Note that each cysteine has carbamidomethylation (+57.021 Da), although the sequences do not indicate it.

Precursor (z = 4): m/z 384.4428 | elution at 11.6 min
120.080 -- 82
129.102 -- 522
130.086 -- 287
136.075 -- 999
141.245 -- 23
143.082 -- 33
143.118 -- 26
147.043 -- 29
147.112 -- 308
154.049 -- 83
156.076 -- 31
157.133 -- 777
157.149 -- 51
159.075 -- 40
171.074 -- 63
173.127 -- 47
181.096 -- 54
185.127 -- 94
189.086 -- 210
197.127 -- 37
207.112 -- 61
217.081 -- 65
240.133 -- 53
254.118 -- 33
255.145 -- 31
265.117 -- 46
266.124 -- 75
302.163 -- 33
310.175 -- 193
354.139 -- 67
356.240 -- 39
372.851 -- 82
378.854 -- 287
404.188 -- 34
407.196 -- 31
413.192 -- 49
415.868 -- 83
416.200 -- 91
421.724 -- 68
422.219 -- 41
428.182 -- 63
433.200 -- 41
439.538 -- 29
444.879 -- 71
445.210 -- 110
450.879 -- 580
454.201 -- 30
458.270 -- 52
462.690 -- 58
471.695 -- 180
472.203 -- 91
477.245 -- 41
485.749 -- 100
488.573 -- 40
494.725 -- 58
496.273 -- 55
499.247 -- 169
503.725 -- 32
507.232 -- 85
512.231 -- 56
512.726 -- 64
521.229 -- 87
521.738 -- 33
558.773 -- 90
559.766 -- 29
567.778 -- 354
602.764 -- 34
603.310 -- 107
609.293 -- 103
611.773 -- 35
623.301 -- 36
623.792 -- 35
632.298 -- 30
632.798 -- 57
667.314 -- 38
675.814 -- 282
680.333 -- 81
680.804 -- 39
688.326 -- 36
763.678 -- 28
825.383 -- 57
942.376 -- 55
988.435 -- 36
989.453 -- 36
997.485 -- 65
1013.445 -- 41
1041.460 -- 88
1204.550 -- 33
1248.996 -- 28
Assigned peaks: 129.102 is y1-18, 130.086 is y1-17, 136.075 is Imm-Y, 147.112 is y1, 157.133 is a2, 185.127 is b2, 189.086 is internal-SE-28, 217.081 is internal-SE, 310.175 is y2, 354.139 is internal-SEH, 378.854 is y9^3, 450.879 is y11^3, 488.573 is y12^3, 496.273 is y4, 499.247 is y8^2, 558.773 is y9-18^2, 567.778 is y9^2, 632.298 is y10^2, 675.814 is y11^2, 997.485 is y8
ID: AISEHTERDSVYK (confidence 0.99)
Mods: none
Chemical formula: C65H103N19O24
Precursor mass error: -0.2 ppm
Bonds covered: 8 of 12
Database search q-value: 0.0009
Taxon: Caenorhabditis elegans
Neutral mass: 1533.742 Da
Order not shown by the fragments: T6-D9, S10-V11

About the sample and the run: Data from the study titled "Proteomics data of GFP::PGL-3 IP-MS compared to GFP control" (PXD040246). The sample was prepared from Caenorhabditis elegans. Experimental condition: material: embryos; treatment: heat stress (26 °C); extract: GFP-Trap immunoprecipitation. Digestion: trypsin. Setup: Orbitrap Exploris 480, HCD.